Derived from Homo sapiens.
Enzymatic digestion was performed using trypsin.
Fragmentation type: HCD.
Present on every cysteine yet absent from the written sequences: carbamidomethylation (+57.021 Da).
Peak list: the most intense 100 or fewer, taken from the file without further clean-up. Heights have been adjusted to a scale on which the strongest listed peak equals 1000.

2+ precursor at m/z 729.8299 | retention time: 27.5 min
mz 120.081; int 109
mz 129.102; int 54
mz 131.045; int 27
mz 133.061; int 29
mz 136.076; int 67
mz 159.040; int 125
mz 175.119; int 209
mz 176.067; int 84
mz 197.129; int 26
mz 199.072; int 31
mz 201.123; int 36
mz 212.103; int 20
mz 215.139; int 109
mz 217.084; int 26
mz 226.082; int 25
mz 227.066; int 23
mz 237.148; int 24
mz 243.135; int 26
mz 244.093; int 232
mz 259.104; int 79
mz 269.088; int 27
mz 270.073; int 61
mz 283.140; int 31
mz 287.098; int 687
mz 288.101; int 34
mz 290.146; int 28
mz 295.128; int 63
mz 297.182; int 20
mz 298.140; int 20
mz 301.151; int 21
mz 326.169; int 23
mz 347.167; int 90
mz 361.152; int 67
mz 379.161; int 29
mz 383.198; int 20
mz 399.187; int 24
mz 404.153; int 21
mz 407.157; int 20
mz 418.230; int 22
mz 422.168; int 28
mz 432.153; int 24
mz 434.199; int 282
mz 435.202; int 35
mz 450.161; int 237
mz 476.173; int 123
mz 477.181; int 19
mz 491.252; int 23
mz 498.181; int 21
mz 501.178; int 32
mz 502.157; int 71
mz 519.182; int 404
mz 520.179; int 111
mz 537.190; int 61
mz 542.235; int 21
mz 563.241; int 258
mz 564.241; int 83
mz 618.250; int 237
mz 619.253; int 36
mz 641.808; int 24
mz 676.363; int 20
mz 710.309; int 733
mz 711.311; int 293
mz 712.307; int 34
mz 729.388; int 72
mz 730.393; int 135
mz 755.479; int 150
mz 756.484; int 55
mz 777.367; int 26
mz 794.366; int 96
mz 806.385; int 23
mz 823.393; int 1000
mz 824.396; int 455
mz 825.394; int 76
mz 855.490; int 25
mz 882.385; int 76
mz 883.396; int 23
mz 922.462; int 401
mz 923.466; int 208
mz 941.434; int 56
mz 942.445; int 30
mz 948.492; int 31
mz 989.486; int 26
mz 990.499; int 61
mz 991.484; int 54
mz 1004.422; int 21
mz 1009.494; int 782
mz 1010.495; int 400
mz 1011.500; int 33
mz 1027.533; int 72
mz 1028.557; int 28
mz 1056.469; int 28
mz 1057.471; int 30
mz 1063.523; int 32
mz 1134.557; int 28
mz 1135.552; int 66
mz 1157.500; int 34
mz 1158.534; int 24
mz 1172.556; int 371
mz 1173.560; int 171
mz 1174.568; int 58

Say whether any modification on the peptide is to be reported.
Yes, it carries carbamylation on the N-terminus.

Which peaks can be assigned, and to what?
y1 (175.119), y2 (290.146), y3 (347.167), y4 (434.199), y5 (563.241), y6 (710.309), y7 (823.393), y8 (922.462), y9 (1009.494), y10 (1172.556), b1 (159.040), b2 (287.098), b3 (450.161), b4 (537.190), y9-H2O (991.484), y11-H2O(2+) (641.808), b2-H2O (269.088), b2-NH3 (270.073), b3-H2O (432.153), b4-H2O (519.182), b5-H2O (618.250), a1 (131.045), a2 (259.104), a3 (422.168), int(ES-H2O) (199.072), int(ES) (217.084), int(QYS-H2O) (361.152), int(QYS) (379.161), Imm-F (120.081), Imm-Y (136.076), b2+i (288.101), y4+i (435.202), y5+i (564.241), b5-H2O+i (619.253), y6+i (711.311), y7+i (824.396), y7+2i (825.394), y8+i (923.466), y9+i (1010.495), y9+2i (1011.500), y10+i (1173.560), y10+2i (1174.568)

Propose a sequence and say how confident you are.
[Carbamyl]-DQYSVIFESGDR (0.99)

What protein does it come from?
Eukaryotic translation initiation factor 3 subunit B (EIF3B, P55884), residues 304 to 315.

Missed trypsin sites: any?
No missed sites.

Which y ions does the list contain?
y1, y2, y3, y4, y5, y6, y7, y8, y9 and y10.

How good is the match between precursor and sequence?
Calculated m/z 729.8284 implies an error of +2.0 ppm.